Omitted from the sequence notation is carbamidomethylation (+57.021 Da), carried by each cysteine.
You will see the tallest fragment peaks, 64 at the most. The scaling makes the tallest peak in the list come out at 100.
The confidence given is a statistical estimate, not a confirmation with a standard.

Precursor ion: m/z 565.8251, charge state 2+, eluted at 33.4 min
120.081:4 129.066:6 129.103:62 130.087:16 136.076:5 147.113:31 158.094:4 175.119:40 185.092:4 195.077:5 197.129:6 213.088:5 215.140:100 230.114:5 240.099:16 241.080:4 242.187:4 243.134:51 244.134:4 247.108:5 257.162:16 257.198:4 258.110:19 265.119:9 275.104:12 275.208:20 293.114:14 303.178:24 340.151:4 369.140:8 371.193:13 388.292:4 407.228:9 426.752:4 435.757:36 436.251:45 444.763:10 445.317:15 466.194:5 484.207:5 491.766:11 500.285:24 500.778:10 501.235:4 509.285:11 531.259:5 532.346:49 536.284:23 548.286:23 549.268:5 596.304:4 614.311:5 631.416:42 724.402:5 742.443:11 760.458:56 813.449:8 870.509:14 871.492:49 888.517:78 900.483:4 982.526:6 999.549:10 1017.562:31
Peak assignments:
- y(1) +K, 147.113
- y(2) +K, 275.208
- y(3) +L, 388.292
- y(4) +G, 445.317
- y(5) +S, 532.346
- y(6) +V, 631.416
- y(7) +E, 760.458
- y(8) +Q, 888.517
- y(8) 2+, 444.763
- y(9) +E, 1017.562
- y(9) 2+, 509.285
- b(2) +LE, 243.134
- b(3) +Q, 371.193
- y(1)-H2O, 129.103
- y(1)-NH3, 130.087
- y(2)-H2O, 257.198
- y(7)-H2O, 742.443
- y(8)-H2O, 870.509
- y(8)-NH3, 871.492
- y(8)-H2O 2+, 435.757
- y(8)-NH3 2+, 436.251
- y(9)-H2O, 999.549
- a(2), 215.140
- EQ-CO internal, 230.114
- EQ-H2O internal, 240.099
- LK internal, 242.187
- EQ internal, 258.110
Leading candidate: LEQEVSGLKK
Chance of being right: 99%
Other possibilities: nothing close
Modifications: none | Formula: C49H87N13O17 | Calculated monoisotopic mass: 1129.6343 Da | Share of listed intensity explained: 70% | Measured neutral mass: 1129.636 Da

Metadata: The sample analysed here came from Bombyx mori. The proteins had been digested by trypsin. Precursors were fragmented using HCD; instrument: Orbitrap Exploris 480.